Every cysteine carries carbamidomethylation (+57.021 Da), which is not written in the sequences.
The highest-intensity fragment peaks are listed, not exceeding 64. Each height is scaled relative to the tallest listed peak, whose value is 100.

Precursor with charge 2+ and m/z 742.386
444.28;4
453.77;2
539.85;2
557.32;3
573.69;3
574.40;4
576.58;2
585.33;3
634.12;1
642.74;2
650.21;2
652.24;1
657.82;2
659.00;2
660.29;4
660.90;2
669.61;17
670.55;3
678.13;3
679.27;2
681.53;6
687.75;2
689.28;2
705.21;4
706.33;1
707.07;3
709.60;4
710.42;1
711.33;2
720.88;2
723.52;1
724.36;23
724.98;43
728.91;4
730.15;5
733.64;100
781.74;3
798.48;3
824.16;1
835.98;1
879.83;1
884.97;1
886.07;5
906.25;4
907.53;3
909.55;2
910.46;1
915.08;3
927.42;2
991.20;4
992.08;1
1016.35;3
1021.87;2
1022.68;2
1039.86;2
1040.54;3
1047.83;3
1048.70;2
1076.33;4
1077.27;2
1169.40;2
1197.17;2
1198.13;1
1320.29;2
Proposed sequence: QADEIEKILCHK
Chance of being right: 99%
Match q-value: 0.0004
Protein match: Actin-related protein 2/3 complex subunit 4 (ARPC4, P59998)
Protein's organism: Homo sapiens
Neutral mass: 1482.757 Da
Order taken from the database: Q1-D3, E4-E6, K7-K12
Fragment ions: 733.64 = prec-H2O++, 669.61 = b11++ or y11-H2O++, 798.48 = y6+, 585.33 = y9++

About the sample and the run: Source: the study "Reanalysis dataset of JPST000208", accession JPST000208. The sample was sourced from Homo sapiens. Experimental condition: material: cultured cells; health: colorectal cancer; mixed cell lines: SW480 (non-metastatic) and SW620 (metastatic). The digest was prepared with trypsin. Analysis was carried out on LTQ Orbitrap Velos. Fragments were measured at unit resolution, so match them within 0.5 m/z.